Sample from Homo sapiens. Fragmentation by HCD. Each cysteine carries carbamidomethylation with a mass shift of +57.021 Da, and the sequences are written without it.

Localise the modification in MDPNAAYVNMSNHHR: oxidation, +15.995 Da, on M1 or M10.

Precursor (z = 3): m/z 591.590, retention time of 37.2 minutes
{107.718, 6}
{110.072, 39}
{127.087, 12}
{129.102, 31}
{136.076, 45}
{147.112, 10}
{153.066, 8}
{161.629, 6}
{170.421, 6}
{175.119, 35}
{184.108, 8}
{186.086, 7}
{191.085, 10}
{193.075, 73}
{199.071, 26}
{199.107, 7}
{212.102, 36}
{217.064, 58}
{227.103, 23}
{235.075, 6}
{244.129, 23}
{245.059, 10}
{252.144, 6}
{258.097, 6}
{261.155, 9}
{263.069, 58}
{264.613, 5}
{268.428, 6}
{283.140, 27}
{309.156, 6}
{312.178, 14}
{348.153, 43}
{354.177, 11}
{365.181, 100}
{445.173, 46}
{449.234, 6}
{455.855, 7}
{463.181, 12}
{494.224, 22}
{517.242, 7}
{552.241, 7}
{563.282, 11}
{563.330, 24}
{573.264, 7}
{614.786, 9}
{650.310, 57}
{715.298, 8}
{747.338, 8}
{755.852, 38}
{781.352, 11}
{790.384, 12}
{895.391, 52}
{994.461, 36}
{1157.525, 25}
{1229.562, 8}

Site = M1; peptide = M[Oxidation]DPNAAYVNMSNHHR. The ions b2 at 263.069, y13(2+) at 755.852 and y7 at 895.391 fit M1 and not M10.

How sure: almost certain, 99%
Annotation: 110.072 is imm. H; 136.076 is imm. Y; 175.119 is y1; 199.071 is b2-CH4SO; 235.075 is a2; 245.059 is b2-H2O; 263.069 is b2; 283.140 is int(PNA); 312.178 is y2; 354.177 is int(PNAA); 449.234 is y3; 517.242 is int(PNAAY); 552.241 is b6-CH4SO; 563.282 is y4; 614.786 is y10(2+); 650.310 is y5; 747.338 is y13-NH3(2+); 755.852 is y13(2+); 781.352 is y6; 895.391 is y7; 994.461 is y8; 1157.525 is y9